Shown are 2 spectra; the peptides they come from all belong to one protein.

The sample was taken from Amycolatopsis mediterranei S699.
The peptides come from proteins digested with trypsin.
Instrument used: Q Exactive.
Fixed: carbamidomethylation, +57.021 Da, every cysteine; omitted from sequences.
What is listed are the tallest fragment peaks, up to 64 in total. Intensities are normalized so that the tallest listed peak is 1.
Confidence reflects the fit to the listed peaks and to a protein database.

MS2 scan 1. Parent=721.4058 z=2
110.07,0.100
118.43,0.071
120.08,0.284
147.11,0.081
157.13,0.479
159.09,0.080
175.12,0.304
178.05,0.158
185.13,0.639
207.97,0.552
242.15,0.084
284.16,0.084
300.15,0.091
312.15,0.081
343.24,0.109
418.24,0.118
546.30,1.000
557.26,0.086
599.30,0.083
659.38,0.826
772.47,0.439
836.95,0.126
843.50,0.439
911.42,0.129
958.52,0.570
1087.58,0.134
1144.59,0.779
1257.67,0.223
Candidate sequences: {"LALGEDALIGAGSVR": "99%"}
Fragment ions: a2 157.13 | y1 175.12 | b2 185.13 | ALG internal 242.15 | LGE internal 300.15 | y4 418.24 | y6 546.30 | b6 599.30 | y7 659.38 | y8 772.47 | y9 843.50 | y10 958.52 | y11 1087.58 | y12 1144.59 | y13 1257.67

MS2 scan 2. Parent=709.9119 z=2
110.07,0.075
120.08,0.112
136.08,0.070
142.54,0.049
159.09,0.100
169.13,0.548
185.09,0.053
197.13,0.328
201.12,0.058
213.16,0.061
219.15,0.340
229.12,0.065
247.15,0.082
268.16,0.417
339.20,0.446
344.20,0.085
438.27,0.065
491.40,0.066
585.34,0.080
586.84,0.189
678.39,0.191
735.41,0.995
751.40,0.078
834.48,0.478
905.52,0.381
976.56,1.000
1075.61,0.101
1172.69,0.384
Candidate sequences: {"VFPVAAVGGVAYLR": "99%"}
Fragment ions: imm F 120.08 | imm Y 136.08 | PV-CO internal 169.13 | PV internal 197.13 | a2 219.15 | b2 247.15 | PVA internal 268.16 | PVAA internal 339.20 | b3 344.20 | PVAAV internal 438.27 | b6 585.34 | y12++ 586.84 | y6 678.39 | y7 735.41 | y8 834.48 | y9 905.52 | y10 976.56 | y11 1075.61 | y12 1172.69

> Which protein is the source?
Keto-hydroxyglutarate-aldolase/keto-deoxy-phosphogluconate aldolase (RAM_39665, A0A9R0P519).

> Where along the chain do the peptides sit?
LALGEDALIGAGSVR (58-72), VFPVAAVGGVAYLR (131-144).

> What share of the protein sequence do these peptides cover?
Coverage: 29 of 214 residues, 14%.